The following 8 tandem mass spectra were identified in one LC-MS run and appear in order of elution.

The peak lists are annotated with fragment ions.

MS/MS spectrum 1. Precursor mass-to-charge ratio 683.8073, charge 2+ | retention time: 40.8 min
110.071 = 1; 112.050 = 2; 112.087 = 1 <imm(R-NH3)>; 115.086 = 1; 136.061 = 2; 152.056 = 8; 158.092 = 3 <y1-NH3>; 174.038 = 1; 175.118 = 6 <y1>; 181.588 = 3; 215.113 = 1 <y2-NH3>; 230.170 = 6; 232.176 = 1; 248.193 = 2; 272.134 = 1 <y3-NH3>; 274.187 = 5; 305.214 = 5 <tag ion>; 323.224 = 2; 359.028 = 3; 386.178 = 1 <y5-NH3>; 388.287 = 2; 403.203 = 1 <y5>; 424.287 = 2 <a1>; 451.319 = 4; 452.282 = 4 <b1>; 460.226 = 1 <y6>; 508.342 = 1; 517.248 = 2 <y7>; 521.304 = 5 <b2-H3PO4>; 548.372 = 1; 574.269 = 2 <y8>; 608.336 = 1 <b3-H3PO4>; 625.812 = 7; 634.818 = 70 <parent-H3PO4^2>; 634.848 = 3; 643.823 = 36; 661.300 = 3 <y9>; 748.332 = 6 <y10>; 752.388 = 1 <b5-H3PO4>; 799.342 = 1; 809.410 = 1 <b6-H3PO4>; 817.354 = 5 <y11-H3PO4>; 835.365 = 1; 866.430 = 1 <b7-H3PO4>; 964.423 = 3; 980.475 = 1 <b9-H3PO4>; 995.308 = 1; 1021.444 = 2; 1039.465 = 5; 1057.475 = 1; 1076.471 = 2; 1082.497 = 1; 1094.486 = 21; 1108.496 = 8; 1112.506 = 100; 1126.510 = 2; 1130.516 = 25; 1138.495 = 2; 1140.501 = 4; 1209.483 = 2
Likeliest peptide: (+304.21)-FS(+79.97)SSGGGGGGGR
Posterior probability: 99%

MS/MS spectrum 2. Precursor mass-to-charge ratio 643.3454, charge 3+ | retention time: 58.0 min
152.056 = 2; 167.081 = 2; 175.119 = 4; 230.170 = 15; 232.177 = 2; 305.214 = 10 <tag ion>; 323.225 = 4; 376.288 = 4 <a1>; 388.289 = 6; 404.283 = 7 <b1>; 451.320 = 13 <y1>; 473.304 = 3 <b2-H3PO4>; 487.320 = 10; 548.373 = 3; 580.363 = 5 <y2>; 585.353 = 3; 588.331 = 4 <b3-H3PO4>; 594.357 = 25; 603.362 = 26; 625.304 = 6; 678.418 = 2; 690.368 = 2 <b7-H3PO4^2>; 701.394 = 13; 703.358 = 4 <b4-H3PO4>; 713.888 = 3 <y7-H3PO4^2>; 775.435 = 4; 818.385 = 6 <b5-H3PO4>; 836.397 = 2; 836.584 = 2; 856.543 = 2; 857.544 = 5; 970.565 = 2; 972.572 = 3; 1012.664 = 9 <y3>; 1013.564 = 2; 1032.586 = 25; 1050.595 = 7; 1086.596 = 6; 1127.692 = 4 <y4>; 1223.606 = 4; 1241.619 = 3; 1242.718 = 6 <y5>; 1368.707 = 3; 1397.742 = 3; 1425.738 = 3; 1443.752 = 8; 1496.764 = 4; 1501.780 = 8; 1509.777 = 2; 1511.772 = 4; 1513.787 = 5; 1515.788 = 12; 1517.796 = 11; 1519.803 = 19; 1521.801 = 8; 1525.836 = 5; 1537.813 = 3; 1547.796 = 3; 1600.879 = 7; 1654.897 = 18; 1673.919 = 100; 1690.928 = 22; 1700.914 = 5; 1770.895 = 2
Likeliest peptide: (+304.21)-VS(+79.97)DDDK(+304.21)EK(+304.21)
Posterior probability: 90%

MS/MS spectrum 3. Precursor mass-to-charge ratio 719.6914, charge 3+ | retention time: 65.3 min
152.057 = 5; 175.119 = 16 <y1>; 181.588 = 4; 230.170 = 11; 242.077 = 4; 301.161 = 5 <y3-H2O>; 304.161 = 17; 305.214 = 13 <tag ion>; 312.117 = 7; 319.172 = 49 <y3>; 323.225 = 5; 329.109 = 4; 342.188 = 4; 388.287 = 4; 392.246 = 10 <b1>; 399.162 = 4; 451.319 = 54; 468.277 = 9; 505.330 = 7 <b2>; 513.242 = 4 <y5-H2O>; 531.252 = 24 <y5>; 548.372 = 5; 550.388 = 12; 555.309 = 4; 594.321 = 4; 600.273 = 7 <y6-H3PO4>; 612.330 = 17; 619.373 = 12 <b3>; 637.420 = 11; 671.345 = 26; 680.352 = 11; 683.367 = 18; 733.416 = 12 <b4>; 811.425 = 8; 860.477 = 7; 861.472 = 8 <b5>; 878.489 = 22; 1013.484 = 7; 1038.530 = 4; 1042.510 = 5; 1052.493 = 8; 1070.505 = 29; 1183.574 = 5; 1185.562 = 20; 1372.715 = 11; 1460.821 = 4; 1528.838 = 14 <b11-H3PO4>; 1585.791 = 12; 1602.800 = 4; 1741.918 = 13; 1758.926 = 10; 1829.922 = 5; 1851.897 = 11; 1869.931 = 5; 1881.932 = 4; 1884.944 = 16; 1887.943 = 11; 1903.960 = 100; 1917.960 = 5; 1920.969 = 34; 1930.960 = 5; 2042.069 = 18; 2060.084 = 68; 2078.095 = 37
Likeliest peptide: (+304.21)-SLNNQIESIRS(+79.97)PDGSR
Posterior probability: 98%

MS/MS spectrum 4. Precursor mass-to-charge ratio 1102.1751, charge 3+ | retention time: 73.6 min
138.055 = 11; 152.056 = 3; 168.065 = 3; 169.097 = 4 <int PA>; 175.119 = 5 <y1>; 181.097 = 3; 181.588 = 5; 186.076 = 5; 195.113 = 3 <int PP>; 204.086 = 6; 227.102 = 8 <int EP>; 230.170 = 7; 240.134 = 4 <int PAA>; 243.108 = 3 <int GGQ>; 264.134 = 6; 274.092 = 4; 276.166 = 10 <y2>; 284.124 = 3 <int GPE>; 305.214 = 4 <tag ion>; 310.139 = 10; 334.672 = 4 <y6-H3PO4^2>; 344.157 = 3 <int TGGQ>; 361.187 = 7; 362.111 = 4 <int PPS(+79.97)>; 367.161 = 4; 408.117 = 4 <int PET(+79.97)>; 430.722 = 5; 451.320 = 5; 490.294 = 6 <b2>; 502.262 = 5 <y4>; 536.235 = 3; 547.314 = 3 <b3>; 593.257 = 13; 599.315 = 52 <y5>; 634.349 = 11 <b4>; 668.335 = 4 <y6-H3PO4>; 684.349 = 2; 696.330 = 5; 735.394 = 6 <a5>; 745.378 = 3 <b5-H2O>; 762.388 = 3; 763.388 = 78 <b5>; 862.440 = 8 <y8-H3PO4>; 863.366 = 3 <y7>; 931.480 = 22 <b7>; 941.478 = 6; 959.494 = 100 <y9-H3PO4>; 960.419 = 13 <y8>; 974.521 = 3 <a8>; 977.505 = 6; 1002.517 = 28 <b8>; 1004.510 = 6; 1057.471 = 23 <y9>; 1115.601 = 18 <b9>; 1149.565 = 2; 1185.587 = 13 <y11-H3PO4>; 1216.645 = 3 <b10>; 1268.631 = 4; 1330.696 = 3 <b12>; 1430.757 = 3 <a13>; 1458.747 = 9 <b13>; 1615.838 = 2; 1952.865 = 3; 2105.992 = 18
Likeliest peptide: (+304.21)-GQGSEPAAITGGQVGPET(+79.97)PEPPPS(+79.97)PPETR
Posterior probability: 99%

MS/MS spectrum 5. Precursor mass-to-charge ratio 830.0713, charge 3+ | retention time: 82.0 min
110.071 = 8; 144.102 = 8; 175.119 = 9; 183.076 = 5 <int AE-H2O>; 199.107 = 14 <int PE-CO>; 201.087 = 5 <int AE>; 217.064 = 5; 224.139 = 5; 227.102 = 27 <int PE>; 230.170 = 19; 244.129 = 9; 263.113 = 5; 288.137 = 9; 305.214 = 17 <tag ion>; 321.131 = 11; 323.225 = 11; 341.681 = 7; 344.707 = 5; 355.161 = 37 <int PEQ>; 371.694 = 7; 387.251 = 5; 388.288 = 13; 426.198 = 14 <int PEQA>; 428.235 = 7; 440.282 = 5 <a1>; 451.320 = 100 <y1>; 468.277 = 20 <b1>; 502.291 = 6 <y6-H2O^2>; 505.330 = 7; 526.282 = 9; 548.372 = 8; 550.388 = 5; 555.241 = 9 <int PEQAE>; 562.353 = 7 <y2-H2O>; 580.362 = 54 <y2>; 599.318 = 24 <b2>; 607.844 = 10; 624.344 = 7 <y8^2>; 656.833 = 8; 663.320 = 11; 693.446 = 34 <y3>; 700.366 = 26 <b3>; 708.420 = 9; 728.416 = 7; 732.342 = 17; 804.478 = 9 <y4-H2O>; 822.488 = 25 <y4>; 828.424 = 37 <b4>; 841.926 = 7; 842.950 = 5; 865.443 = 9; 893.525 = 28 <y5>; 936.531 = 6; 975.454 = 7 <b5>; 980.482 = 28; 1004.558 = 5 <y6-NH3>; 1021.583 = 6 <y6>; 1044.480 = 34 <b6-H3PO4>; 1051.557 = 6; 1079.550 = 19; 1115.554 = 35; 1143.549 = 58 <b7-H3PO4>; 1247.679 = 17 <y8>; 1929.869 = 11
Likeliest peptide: (+304.21)-YMTQM(+15.99)S(+79.97)VPEQAELEK(+304.21)
Posterior probability: 99%

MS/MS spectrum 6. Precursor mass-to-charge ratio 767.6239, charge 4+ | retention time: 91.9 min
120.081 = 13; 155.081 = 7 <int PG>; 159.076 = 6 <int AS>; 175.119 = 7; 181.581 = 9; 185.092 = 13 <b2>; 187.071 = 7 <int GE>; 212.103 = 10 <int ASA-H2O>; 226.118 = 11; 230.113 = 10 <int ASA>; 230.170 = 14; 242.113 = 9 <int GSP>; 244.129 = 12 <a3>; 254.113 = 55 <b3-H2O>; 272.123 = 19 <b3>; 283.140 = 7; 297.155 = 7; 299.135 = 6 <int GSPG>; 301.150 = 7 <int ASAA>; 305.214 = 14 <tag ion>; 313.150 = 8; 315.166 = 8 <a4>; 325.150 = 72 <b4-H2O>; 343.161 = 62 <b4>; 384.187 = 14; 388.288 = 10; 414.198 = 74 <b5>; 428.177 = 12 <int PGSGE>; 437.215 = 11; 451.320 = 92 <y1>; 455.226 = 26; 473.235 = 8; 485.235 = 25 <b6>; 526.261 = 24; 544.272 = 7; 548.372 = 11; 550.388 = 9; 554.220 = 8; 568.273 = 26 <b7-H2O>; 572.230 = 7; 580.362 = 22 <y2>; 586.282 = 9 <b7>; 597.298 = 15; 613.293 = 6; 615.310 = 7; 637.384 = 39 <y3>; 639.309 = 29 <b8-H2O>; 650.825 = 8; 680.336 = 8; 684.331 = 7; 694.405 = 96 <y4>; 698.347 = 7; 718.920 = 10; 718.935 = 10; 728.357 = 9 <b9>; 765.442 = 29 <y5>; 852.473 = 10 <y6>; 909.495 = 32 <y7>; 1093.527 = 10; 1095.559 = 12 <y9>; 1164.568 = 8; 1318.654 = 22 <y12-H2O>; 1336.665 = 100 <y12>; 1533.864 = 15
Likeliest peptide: (+42.01)-AASAAATAAASAATAASAASGSPGSGEGSAGGEK(+304.21)
Posterior probability: 90%

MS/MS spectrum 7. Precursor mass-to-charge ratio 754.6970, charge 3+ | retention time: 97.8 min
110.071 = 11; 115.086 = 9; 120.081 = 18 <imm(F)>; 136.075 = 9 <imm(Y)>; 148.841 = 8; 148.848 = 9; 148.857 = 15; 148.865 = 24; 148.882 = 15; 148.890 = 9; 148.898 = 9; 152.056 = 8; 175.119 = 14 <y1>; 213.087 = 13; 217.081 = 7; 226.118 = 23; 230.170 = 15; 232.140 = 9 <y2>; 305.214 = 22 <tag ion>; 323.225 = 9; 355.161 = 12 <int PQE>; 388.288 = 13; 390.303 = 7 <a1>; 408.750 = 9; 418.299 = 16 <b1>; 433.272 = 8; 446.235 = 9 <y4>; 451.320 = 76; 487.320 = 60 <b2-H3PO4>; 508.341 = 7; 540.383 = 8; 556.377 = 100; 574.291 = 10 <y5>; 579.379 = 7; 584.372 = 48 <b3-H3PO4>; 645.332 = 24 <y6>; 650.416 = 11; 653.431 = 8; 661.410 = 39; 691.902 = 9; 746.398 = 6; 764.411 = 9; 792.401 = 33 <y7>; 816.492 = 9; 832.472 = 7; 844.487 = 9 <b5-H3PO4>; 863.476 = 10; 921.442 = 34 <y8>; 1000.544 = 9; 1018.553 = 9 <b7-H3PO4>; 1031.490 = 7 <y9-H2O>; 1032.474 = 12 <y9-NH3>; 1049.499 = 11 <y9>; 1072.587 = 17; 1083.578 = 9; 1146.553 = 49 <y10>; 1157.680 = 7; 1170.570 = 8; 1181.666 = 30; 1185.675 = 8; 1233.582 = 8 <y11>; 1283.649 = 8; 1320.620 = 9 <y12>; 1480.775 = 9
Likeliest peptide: (+304.21)-LS(+79.97)PPYSSPQEFAQDVGR
Posterior probability: 99%

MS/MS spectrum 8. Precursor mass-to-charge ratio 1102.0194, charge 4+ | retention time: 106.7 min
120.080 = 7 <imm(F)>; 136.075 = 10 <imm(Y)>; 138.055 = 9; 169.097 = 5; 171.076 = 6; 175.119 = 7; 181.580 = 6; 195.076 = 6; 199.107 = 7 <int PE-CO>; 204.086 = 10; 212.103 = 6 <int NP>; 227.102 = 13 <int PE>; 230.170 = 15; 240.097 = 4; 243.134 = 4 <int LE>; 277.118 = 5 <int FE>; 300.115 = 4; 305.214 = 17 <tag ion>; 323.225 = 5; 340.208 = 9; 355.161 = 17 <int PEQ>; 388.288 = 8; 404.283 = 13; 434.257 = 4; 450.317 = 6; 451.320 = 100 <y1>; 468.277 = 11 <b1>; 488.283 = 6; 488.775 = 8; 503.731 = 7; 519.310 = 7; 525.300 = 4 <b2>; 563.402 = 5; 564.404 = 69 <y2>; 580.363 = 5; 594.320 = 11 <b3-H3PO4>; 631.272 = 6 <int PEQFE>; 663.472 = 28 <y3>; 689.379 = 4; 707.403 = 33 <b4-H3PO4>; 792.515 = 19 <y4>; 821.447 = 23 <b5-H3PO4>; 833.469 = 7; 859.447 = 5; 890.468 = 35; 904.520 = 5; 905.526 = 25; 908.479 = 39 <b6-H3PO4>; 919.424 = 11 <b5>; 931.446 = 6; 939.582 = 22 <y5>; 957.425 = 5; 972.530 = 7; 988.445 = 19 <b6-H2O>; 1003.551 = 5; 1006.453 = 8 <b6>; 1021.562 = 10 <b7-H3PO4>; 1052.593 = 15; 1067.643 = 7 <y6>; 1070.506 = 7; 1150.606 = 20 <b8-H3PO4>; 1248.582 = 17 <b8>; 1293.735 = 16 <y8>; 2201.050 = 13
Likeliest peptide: (+304.21)-YGS(+79.97)LNSLESTSSSGIGSYSTQM(+15.99)SGTDNPEQFEVLK(+304.21)
Posterior probability: 90%

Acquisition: The sample was prepared from Mus musculus. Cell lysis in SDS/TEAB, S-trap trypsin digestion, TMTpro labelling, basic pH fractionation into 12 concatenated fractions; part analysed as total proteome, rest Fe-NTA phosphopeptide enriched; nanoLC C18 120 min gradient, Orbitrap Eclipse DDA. Sample details: material: chondrocytes; extract: phosphopeptide enriched (Fe-NTA); fraction: 05. The protein sample was treated with trypsin for digestion.